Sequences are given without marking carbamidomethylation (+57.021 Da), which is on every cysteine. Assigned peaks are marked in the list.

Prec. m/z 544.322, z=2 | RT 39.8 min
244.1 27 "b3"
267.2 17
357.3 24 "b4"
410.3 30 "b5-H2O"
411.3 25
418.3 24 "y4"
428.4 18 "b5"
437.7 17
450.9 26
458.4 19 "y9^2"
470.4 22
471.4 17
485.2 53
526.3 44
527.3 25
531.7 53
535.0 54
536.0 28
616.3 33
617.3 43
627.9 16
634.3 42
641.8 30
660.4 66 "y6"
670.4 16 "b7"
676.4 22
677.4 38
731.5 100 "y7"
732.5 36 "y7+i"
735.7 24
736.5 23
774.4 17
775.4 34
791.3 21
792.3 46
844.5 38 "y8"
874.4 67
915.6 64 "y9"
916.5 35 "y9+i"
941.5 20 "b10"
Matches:
1. TAALAELTAVK (0.99)
Formula: C48H86N12O16; Calculated mass: 1086.6285 Da; Bonds covered: 6 of 10; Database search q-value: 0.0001; Source protein: Uncharacterized protein (CHLRE_12g525150v5, A0A2K3D4C3); Protein's organism: Chlamydomonas reinhardtii; Neutral mass: 1086.629 Da; Residues whose order the peaks leave open: T1-A2, E6-L7, T8-V10

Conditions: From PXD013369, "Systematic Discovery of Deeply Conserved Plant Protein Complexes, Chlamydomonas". Source species: Chlamydomonas reinhardtii. enzyme=trypsin. Fragmentation mode: CID. Expect fragment mass errors of up to 0.5 m/z.